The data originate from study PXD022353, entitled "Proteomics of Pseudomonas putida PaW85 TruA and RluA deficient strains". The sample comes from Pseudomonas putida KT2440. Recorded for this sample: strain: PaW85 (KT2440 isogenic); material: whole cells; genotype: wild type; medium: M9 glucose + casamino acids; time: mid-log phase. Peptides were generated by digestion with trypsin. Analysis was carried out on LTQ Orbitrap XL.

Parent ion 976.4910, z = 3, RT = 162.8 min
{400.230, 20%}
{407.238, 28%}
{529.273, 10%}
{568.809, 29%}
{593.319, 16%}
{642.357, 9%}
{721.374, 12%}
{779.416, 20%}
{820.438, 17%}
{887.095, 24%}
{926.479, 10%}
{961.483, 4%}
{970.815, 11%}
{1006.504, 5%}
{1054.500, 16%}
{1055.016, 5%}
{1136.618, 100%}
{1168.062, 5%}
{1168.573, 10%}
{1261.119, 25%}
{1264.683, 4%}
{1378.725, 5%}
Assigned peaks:
  1136.618 y10
  568.809 y10++
  407.238 b4
  1261.119 y23++
  400.230 y4
  779.416 y7
  820.438 b7
  593.319 b5
  1054.500 y20++
  721.374 b6
  970.815 precursor-NH3+++
  1168.573 y22++ iso1
  926.479 y8
  529.273 y5
  642.357 y6
  1378.725 y12
  1168.062 y22++
  1006.504 b9
  961.483 y18++
  1264.683 y11
Call: VAVHWQVADGEQASANQPLFHLEGPAR (near certain, 99%)
Molecular formula: C130H195N39O39 | Calculated mass: 2926.4474 Da | Error: +1.3 ppm | Explained intensity: 92% | Source protein: Probable nicotinate-nucleotide pyrophosphorylase [carboxylating] (nadC, Q88PR1) | Taxon: Pseudomonas putida | Residues the ladder does not order: V1-H4, A8-D9, G10-A15, P18-L19, G24-R27